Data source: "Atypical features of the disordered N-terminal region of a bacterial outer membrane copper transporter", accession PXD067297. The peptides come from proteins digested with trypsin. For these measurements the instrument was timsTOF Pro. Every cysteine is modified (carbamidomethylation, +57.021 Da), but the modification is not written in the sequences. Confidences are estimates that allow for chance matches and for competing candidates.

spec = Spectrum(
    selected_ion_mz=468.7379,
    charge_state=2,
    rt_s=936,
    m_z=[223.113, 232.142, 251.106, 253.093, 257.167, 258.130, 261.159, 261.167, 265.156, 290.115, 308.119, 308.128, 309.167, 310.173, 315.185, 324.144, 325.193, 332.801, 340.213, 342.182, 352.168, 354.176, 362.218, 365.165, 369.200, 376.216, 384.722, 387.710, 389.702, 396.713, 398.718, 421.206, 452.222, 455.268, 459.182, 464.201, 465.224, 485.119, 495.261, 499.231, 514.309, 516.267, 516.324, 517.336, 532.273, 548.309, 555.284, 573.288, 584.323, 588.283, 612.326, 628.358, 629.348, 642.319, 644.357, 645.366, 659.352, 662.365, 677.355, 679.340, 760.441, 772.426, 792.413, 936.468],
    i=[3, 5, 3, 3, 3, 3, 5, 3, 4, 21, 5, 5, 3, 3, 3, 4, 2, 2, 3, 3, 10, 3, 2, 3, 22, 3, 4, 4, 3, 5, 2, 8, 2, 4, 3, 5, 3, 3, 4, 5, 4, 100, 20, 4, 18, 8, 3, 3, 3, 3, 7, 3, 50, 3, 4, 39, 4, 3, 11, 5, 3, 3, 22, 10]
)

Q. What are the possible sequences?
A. GSYIFHGR, 99%

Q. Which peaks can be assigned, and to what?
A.
232.142 → y2
251.106 → SY internal
261.159 → IF internal
290.115 → b3-H2O
308.128 → b3
315.185 → y5^2
352.168 → y3-NH3
369.200 → y3
396.713 → y6^2
421.206 → b4
516.267 → y4
612.326 → y5-NH3
629.348 → y5
792.413 → y6
936.468 → prec

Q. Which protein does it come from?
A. Large ribosomal subunit protein uL18 (rplR, B8H4F0), residues 94 to 101.

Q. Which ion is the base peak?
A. For m/z 516.267, the assignment is y4: the last 4 residues (FHGR), charge 1+.